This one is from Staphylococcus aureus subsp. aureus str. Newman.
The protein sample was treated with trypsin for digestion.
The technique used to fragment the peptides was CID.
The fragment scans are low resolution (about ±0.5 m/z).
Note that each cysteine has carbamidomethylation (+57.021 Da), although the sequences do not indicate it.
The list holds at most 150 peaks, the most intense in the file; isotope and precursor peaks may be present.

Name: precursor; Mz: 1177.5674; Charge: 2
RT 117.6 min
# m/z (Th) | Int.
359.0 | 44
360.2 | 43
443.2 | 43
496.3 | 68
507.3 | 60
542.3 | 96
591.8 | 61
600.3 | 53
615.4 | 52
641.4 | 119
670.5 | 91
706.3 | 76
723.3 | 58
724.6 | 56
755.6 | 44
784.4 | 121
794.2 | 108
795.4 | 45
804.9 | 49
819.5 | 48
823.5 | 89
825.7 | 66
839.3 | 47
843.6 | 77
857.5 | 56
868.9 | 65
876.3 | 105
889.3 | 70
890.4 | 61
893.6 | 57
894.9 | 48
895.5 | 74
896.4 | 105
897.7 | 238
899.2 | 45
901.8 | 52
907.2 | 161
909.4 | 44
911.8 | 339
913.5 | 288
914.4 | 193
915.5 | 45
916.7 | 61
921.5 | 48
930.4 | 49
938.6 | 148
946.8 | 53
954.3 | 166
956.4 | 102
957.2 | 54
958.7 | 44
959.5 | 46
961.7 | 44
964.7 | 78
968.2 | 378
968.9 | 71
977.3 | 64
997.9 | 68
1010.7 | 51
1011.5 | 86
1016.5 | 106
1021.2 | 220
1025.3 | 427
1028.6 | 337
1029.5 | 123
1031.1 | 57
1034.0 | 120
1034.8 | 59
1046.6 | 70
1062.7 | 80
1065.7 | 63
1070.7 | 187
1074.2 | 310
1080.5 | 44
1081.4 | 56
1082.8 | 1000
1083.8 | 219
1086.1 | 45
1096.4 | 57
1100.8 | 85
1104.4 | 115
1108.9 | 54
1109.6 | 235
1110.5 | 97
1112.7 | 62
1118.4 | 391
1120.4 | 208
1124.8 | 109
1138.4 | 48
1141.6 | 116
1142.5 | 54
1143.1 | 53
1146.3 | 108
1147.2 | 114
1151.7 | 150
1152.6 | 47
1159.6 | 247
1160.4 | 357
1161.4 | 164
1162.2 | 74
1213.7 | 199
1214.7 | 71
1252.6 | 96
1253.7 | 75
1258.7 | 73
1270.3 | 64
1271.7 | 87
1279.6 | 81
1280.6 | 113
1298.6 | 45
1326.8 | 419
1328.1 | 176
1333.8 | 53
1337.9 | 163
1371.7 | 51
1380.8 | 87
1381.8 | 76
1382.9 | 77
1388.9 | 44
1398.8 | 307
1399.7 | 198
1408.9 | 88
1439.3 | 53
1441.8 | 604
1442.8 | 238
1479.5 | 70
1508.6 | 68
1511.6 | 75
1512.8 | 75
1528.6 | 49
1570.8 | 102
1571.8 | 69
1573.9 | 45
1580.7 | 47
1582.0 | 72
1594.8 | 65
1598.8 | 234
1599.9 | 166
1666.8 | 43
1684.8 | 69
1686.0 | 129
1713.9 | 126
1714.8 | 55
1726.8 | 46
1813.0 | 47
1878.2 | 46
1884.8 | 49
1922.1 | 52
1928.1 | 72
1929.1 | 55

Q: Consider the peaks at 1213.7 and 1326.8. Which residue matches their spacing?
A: The residue matching the gap of 113.1 is leucine or isoleucine (L/I), residue mass 113.1.

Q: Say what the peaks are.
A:
| m/z | ion |
|---|---|
| 670.5 | y6 |
| 784.4 | y7 +N |
| 913.5 | y8 +E |
| 1028.6 | y9 +D |
| 1141.6 | y10 +I |
| 1398.8 | y12 +KE |
| 1598.8 | y14 +SI |
| 1713.9 | y15 +D |
| 857.5 | y15 2+ |
| 1813.0 | y16 +V |
| 907.2 | y16 2+ |
| 1928.1 | y17 +D |
| 1021.2 | y18 2+ +L |
| 1070.7 | y19 2+ +V |
| 1120.4 | y20 2+ +V |
| 542.3 | b5 |
| 641.4 | b6 +V |
| 843.6 | b8 +DS |
| 1213.7 | b11 +IKE |
| 1326.8 | b12 +I |
| 1441.8 | b13 +D |
| 1570.8 | b14 +E |
| 1684.8 | b15 +N |
| 911.8 | b16 2+ +H |
| 968.2 | b17 2+ +L |
| 1025.3 | b18 2+ +N |
| 1082.8 | b19 2+ +D |
| 1118.4 | b20 2+ +A |
| 895.5 | y8-H2O |
| 896.4 | y8-NH3 |
| 1011.5 | y9-NH3 |
| 1252.6 | y11-H2O |
| 1380.8 | y12-H2O |
| 938.6 | b9-H2O |
| 914.4 | y8 13C |
| 1029.5 | y9 13C |
| 1142.5 | y10 13C |
| 1214.7 | b11 13C |
| 1399.7 | y12 13C |
| 1442.8 | b13 13C |
| 1571.8 | b14 13C |
| 1599.9 | y14 13C |
| 1714.8 | y15 13C |
| 1929.1 | y17 13C |

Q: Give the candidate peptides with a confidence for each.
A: DVVLDVDSIKEIDENHLNDAT
How sure: high